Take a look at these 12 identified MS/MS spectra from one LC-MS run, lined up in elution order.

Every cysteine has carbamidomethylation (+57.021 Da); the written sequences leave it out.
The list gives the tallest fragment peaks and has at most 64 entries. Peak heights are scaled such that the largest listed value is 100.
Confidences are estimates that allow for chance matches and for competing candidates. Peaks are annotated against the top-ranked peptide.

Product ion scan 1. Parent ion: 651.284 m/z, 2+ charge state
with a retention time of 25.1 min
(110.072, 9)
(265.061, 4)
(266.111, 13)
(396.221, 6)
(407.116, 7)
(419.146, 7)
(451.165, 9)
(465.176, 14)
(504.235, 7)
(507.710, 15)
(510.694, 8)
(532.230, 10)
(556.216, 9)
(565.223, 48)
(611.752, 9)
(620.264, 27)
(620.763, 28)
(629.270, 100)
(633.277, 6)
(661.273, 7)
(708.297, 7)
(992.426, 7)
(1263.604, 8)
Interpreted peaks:
mz,ion
504.235,y4
419.146,b4
532.230,b5
661.273,b6
110.072,imm(H)
Top candidate: TSDDLEHENNK
Est. probability: 90%
Share of listed intensity explained: 11%
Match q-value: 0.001
From protein: Phosphoinositide phospholipase C (Plcb4, Q5FWA6)
Order not fixed by the main ion series: T1-D4, E8-K11

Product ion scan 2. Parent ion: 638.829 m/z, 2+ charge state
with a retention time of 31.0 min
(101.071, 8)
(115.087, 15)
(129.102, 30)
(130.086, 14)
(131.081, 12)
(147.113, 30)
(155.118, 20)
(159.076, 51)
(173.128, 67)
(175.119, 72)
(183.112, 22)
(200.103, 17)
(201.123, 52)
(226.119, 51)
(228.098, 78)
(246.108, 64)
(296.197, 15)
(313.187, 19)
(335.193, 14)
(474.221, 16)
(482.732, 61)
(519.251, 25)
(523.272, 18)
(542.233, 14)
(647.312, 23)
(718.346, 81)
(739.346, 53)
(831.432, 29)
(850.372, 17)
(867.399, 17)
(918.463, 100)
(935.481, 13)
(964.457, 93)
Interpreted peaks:
mz,ion
175.119,y1
519.251,y4
647.312,y5
718.346,y6
831.432,y7
918.463,y8
159.076,b2
246.108,b3
228.098,b3-H2O
131.081,a2
173.128,internal SI-CO
183.112,internal SI-H2O
200.103,internal AQ
201.123,internal SI
313.187,internal LAQ
101.071,imm(Q)
Top candidate: TGSISLAQTQDR
Est. probability: 99%
Share of listed intensity explained: 60%
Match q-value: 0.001
From protein: Pyruvate dehydrogenase phosphatase regulatory subunit, mitochondrial (Pdpr, Q7TSQ8)
Order not fixed by the main ion series: T1-G2, T9-D11

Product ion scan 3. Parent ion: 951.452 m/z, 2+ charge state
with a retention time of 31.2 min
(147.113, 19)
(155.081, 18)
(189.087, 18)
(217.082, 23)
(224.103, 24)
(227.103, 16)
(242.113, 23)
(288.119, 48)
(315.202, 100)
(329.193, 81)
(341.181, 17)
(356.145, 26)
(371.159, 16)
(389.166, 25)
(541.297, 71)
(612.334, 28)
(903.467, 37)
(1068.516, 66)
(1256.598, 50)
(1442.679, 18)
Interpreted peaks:
mz,ion
147.113,y1
315.202,y3
541.297,y5
612.334,y6
1068.516,y10
1256.598,y12
389.166,b4
155.081,b2-H2O
242.113,b3-H2O
371.159,b4-H2O
189.087,internal TS
217.082,internal SE
227.103,internal PE
288.119,internal SEA
356.145,internal PEE
Top candidate: ATSEASVSTPEETAPEPAK
Est. probability: 90%
Share of listed intensity explained: 76%
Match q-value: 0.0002
From protein: Myosin-binding protein H (Mybph, P70402)
Order not fixed by the main ion series: A1-E4, A5-V7, S8-T9, P10-T13, P15-E16, P17-A18

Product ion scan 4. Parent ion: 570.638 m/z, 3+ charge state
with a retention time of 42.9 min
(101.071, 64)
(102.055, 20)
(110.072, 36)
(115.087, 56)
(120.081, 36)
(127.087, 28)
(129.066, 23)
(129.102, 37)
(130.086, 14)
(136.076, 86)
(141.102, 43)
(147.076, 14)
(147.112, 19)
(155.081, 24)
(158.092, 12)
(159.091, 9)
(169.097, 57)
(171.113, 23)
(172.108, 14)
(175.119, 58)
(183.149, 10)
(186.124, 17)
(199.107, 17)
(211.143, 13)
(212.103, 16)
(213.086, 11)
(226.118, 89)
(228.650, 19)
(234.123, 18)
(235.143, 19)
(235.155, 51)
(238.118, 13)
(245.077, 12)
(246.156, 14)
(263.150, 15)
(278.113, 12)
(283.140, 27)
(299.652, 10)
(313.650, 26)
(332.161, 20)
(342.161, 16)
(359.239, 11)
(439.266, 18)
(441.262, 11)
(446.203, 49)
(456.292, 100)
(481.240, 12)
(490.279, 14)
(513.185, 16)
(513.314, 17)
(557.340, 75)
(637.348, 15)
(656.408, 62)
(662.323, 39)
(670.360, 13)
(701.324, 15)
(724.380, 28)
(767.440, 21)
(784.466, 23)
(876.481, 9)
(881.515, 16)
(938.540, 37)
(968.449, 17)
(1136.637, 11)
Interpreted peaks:
mz,ion
175.119,y1
246.156,y2
359.239,y3
456.292,y4
228.650,y4²⁺
557.340,y5
656.408,y6
784.466,y7
881.515,y8
441.262,y8²⁺
938.540,y9
1136.637,y11
129.066,b2
226.118,b3
158.092,y1-NH3
439.266,y4-NH3
767.440,y7-NH3
101.071,a2
127.087,internal GP-CO
141.102,internal AP-CO
155.081,internal GP
169.097,internal AP
171.113,internal PT-CO
183.149,internal PL-CO
199.107,internal PT
211.143,internal PL
212.103,internal NP
278.113,internal YN
283.140,internal GPQ
332.161,internal PAY
446.203,internal PAYN
481.240,internal PTGPQ
136.076,imm(Y)
Top candidate: GAPAYNPTGPQVTPLAR
Est. probability: 99%
Share of listed intensity explained: 63%
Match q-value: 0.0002
From protein: LIM domain-binding protein 3 (Ldb3, Q9JKS4)
Order not fixed by the main ion series: G1-A2, A4-N6, P7-T8

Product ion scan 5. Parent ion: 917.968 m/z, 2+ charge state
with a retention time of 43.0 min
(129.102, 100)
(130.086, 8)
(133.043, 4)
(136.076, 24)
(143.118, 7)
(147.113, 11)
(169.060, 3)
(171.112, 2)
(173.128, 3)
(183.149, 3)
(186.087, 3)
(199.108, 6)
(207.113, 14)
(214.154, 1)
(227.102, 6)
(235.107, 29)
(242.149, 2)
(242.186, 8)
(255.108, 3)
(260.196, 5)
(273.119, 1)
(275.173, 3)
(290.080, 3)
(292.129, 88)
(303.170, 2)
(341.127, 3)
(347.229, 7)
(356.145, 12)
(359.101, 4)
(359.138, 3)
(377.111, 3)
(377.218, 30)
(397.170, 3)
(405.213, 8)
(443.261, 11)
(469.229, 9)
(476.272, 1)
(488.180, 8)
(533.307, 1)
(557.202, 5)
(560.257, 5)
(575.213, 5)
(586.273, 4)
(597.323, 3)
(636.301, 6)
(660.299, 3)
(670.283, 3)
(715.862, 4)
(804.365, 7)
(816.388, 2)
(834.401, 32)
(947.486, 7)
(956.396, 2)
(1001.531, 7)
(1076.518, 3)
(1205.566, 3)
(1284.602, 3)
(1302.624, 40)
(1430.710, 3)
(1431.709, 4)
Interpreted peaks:
mz,ion
147.113,y1
260.196,y2
347.229,y3
476.272,y4
636.301,y5
834.401,y7
947.486,y8
1076.518,y9
1205.566,y10
1302.624,y11
1430.710,y12
715.862,y12²⁺
235.107,b2
292.129,b3
405.213,b4
533.307,b5
1001.531,b9
129.102,y1-H2O
130.086,y1-NH3
242.186,y2-H2O
816.388,y7-H2O
1284.602,y11-H2O
207.113,a2
377.218,a4
143.118,internal GL-CO
171.112,internal GL
199.108,internal PT
227.102,internal PE
242.149,internal AGL
290.080,internal CE
341.127,internal PTC-H2O
356.145,internal PEE
359.101,internal CES-H2O
359.138,internal PTC
377.111,internal CES
469.229,internal PEEL
488.180,internal PTCE
575.213,internal PTCES
133.043,imm(C(cam))
136.076,imm(Y)
1431.709,y12 isotope
Top candidate: YAGLKPEELPTCESLK
Est. probability: 99%
Share of listed intensity explained: 88%
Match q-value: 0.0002
From protein: Phosphoglycerate mutase 2 (Pgam2, O70250)
Order not fixed by the main ion series: Y1-A2, P10-T11

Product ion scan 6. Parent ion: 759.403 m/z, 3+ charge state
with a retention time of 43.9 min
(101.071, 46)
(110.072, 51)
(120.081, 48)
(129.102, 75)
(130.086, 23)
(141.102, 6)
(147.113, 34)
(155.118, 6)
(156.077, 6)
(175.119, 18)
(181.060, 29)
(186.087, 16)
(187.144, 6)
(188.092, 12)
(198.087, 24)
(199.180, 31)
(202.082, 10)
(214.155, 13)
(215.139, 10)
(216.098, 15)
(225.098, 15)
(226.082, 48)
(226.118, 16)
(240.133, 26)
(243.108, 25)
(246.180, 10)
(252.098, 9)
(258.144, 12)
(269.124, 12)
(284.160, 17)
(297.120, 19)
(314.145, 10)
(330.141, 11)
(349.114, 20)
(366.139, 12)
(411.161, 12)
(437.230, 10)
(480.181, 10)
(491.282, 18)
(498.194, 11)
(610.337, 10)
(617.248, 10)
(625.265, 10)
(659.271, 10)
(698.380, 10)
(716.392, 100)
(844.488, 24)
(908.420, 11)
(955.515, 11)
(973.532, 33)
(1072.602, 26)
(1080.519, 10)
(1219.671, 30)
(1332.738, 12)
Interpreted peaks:
mz,ion
147.113,y1
246.180,y2
491.282,y5
716.392,y7
844.488,y8
973.532,y9
1072.602,y10
1219.671,y11
610.337,y11²⁺
1332.738,y12
243.108,b2
314.145,b3
129.102,y1-H2O
130.086,y1-NH3
698.380,y7-H2O
955.515,y9-H2O
225.098,b2-H2O
226.082,b2-NH3
297.120,b3-NH3
411.161,b4-NH3
498.194,b5-NH3
625.265,b6-H2O
101.071,a1
186.087,internal NA
187.144,internal TL-CO
198.087,internal SQ-H2O
202.082,internal NS
215.139,internal TL
216.098,internal SQ
226.118,internal PQ
240.133,internal EK-H2O
258.144,internal EK
330.141,internal NSQ
120.081,imm(F)
Top candidate: QNANSQLSTLFVEKPQTGSVK
Est. probability: 99%
Share of listed intensity explained: 73%
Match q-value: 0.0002
From protein: Myosin-binding protein C, slow-type (Mybpc1, A0A571BEN1)
Order not fixed by the main ion series: Q1-N2, N4-T9, P15-Q16, T17-S19

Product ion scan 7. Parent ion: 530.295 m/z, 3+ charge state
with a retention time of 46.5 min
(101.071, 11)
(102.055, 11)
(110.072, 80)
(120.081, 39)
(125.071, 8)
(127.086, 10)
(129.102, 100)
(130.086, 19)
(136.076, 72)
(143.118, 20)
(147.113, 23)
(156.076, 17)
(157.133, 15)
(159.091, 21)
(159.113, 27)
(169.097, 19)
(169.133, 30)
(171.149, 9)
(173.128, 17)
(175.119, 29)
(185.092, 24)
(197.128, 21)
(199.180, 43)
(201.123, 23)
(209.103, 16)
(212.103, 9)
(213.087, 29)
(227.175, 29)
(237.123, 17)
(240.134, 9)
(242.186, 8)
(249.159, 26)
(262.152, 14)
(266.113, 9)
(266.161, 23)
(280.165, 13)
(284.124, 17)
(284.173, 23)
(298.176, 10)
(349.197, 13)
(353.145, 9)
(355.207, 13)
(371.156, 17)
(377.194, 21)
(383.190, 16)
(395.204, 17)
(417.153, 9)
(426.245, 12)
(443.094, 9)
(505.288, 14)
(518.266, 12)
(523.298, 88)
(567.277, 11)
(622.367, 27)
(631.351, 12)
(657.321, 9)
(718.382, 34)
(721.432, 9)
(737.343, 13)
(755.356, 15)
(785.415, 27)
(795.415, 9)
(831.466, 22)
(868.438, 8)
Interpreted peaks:
mz,ion
147.113,y1
284.173,y2
355.207,y3
426.245,y4
523.298,y5
262.152,y5²⁺
622.367,y6
721.432,y7
213.087,b2
284.124,b3
371.156,b4
567.277,b6
755.356,b8
868.438,b9
129.102,y1-H2O
130.086,y1-NH3
266.161,y2-H2O
266.113,b3-H2O
353.145,b4-H2O
737.343,b8-H2O
185.092,a2
240.134,internal PAA
280.165,internal PVT-H2O
298.176,internal PVT
377.194,internal PAAH
110.072,imm(H)
Top candidate: DPASPVTSLVVPAAHK
Est. probability: 99%
Share of listed intensity explained: 46%
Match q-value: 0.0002
From protein: Nascent polypeptide-associated complex subunit alpha, muscle-specific form (Naca, P70670)
Order not fixed by the main ion series: D1-P2, P5-V6, T7-S8
Likely also present: ILISLATGNR (2+), giving y1 175.119, b2 227.175, y5 518.266, y6 631.351, y7 718.382, y8 831.466

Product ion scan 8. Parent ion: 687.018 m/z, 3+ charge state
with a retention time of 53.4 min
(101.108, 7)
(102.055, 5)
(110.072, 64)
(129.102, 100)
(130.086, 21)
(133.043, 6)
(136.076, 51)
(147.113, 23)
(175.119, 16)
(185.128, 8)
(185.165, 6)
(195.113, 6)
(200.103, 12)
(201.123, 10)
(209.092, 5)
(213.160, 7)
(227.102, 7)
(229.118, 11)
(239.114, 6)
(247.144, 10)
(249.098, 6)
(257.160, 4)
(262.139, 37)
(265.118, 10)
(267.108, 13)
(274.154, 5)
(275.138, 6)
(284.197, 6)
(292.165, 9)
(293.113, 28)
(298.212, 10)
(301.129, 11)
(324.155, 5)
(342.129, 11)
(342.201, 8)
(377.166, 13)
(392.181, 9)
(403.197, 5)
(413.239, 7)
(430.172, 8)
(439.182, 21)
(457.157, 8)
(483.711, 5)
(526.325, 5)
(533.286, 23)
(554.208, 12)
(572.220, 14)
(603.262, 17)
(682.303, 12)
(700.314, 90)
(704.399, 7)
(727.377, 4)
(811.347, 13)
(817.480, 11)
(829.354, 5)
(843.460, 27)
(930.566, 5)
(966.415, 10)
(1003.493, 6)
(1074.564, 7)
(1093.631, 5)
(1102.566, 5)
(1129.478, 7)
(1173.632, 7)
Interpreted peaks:
mz,ion
147.113,y1
262.139,y2
377.166,y3
603.262,y5
700.314,y6
829.354,y7
966.415,y8
483.711,y8²⁺
1129.478,y9
292.165,b2
704.399,b6
817.480,b7
930.566,b8
1093.631,b9
129.102,y1-H2O
130.086,y1-NH3
682.303,y6-H2O
811.347,y7-H2O
274.154,b2-H2O
275.138,b2-NH3
403.197,b3-H2O
101.108,a1
185.128,internal LA
185.165,internal VL-CO
195.113,internal PP
201.123,internal EV-CO
209.092,internal EP-H2O
213.160,internal VL
227.102,internal EP
229.118,internal EV
239.114,internal HE-CO
249.098,internal HE-H2O
265.118,internal YE-CO
267.108,internal HE
284.197,internal VLA
293.113,internal YE
298.212,internal LAL
301.129,internal YH
324.155,internal EPP
342.129,internal PED
342.201,internal EVL
392.181,internal YEV
413.239,internal EVLA
430.172,internal YHE
439.182,internal PPED
457.157,internal PEDD
554.208,internal PPEDD
102.055,imm(E)
110.072,imm(H)
136.076,imm(Y)
Top candidate: KYEVLALLYHEPPEDDK
Est. probability: 99%
Share of listed intensity explained: 84%
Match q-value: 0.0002
From protein: Calsequestrin-1 (Casq1, O09165)
Order not fixed by the main ion series: K1-Y2, E3-A6, P13-E14

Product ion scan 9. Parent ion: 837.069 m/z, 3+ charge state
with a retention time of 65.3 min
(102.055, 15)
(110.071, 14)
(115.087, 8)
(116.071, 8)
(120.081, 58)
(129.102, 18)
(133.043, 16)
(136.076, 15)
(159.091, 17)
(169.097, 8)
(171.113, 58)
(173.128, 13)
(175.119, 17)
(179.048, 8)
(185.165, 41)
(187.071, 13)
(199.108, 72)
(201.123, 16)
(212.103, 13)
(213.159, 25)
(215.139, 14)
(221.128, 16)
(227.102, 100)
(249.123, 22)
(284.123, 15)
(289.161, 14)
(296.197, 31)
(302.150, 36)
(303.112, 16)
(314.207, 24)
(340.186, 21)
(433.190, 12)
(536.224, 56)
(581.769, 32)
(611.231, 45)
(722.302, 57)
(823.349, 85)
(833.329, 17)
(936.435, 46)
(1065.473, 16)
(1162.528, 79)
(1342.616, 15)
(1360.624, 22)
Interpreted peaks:
mz,ion
175.119,y1
289.161,y3
536.224,y5
722.302,y6
823.349,y7
936.435,y8
1065.473,y9
1162.528,y10
581.769,y10²⁺
1360.624,y12
213.159,b2
314.207,b3
1342.616,y12-H2O
296.197,b3-H2O
185.165,a2
171.113,internal VA
173.128,internal TV-CO
187.071,internal GE
199.108,internal PT
201.123,internal TV
215.139,internal LT
221.128,internal FT-CO
227.102,internal EP
249.123,internal FT
284.123,internal GEP
303.112,internal ACA
340.186,internal PEI
102.055,imm(E)
120.081,imm(F)
133.043,imm(C(cam))
159.091,imm(W)
Top candidate: VLTVACAFTGEPTPEITWSCGGR
Est. probability: 99%
Share of listed intensity explained: 84%
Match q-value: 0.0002
From protein: Titin (Ttn, A2ASS6)
Order not fixed by the main ion series: V1-L2, V4-E11, P12-T13, S19-C20

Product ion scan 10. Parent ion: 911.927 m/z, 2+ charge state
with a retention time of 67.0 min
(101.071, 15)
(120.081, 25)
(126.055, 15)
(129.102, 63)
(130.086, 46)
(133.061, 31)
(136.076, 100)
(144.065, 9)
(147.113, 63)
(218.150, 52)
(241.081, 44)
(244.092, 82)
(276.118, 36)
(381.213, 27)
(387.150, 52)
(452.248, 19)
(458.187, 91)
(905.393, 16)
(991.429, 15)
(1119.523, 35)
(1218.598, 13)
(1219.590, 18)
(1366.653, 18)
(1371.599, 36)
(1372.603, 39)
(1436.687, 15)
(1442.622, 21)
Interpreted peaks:
mz,ion
147.113,y1
218.150,y2
381.213,y3
452.248,y4
1371.599,b12
1442.622,b13
129.102,y1-H2O
130.086,y1-NH3
241.081,b2-H2O
136.076,imm(Y)
1372.603,b12 isotope
Top candidate: EEIPTHSYSPETAYAK
Est. probability: 90%
Share of listed intensity explained: 51%
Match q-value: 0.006
From protein: Transmembrane protein 135 (Tmem135, Q9CYV5)
Order not fixed by the main ion series: E1-T12

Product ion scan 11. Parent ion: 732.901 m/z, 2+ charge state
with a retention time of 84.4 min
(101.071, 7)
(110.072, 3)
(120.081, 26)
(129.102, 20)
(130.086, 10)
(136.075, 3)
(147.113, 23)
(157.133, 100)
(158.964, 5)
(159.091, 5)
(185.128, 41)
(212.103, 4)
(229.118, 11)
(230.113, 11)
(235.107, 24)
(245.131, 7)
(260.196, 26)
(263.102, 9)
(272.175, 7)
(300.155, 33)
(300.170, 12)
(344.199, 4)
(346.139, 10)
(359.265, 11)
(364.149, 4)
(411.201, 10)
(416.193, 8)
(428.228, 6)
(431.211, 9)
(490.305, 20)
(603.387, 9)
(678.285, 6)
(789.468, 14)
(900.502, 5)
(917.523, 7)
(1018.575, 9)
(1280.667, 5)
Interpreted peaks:
mz,ion
147.113,y1
260.196,y2
359.265,y3
490.305,y4
603.387,y5
789.468,y6
917.523,y7
1018.575,y8
1280.667,y10
185.128,b2
300.155,b3
129.102,y1-H2O
130.086,y1-NH3
900.502,y7-NH3
157.133,a2
212.103,internal TQ-H2O
229.118,internal LD
230.113,internal TQ
235.107,internal DF-CO
245.131,internal LM
263.102,internal DF
272.175,internal WL-CO
300.170,internal WL
344.199,internal LMV
346.139,internal DFT-H2O
364.149,internal DFT
416.193,internal TQW
428.228,internal QWL
431.211,internal WLM
101.071,imm(Q)
120.081,imm(F)
159.091,imm(W)
Top candidate: ALDFTQWLMVLK
Est. probability: 99%
Share of listed intensity explained: 95%
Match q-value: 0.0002
From protein: Sarcoplasmic/endoplasmic reticulum calcium ATPase 1 (Atp2a1, Q8R429)
Order not fixed by the main ion series: A1-L2

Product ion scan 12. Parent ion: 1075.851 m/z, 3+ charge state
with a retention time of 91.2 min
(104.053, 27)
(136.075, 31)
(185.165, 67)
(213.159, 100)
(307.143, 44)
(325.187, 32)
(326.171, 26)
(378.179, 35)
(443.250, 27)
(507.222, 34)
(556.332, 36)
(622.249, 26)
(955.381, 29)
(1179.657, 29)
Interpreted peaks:
mz,ion
307.143,y2
378.179,y3
507.222,y4
622.249,y5
955.381,y8
213.159,b2
556.332,b5
1179.657,b11
185.165,a2
325.187,internal PIN
326.171,internal IDP
104.053,imm(M)
136.075,imm(Y)
Top candidate: VIITEIDPINALQAAMEGYEVTTMDEACK
Est. probability: 90%
Share of listed intensity explained: 95%
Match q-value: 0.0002
Order not fixed by the main ion series: V1-I2, I3-E5, I6-A11, L12-V21, T22-M24, C28-K29

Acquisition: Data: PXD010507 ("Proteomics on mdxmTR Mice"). organism=Mus musculus. Muscle homogenised in ammonium bicarbonate, desalted, RapiGest denaturation, TCEP reduction, iodoacetamide alkylation, overnight trypsin digestion; nano-LC (Ultimate 3000, 120 min) on Q Exactive, DDA top-10, HCD NCE 30. Sample details: strain: mdxmTR; material: skeletal muscle. Proteolytic enzyme: trypsin. The instrument was Q Exactive.